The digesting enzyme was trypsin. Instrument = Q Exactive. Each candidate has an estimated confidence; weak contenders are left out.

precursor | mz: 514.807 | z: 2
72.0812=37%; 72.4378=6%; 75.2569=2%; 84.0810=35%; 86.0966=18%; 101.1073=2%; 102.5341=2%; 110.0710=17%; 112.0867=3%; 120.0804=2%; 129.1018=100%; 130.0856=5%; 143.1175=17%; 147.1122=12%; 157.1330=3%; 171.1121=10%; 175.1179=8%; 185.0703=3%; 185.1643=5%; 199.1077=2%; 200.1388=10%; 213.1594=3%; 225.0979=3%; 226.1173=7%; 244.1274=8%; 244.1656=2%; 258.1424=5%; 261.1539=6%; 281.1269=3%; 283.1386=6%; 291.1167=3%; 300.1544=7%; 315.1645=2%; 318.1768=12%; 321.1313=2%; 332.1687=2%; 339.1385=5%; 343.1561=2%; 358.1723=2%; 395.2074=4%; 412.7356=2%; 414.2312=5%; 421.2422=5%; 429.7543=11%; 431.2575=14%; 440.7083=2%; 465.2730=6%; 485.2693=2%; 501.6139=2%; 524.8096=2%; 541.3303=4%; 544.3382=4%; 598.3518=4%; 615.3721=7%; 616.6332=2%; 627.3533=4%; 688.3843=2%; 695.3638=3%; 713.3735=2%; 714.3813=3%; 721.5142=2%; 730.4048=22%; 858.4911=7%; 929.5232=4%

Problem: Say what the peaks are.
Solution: 147.11 is y1, 261.15 is y2, 318.18 is y3, 431.26 is y4, 544.34 is y5, 615.37 is y6, 730.40 is y7, 858.49 is y8, 429.75 is y8(2+), 929.52 is y9, 465.27 is y9(2+), 171.11 is b2, 414.23 is b4, 485.27 is b5, 598.35 is b6, 129.10 is y1-H2O, 130.09 is y1-NH3, 244.13 is y2-NH3, 713.37 is y7-NH3, 421.24 is y8-NH3(2+), 143.12 is a2, 200.14 is int(AK), 300.15 is int(DAI), 315.16 is int(AKD), 72.08 is imm(V), 84.08 is imm(K-NH3), 86.10 is imm(L/I), 101.11 is imm(K)

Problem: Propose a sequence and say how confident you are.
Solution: VAKDAILGNK (near certain)

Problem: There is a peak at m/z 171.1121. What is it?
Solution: The m/z 171.1121 peak is b2, meaning the first 2 residues (VA), charge 1+.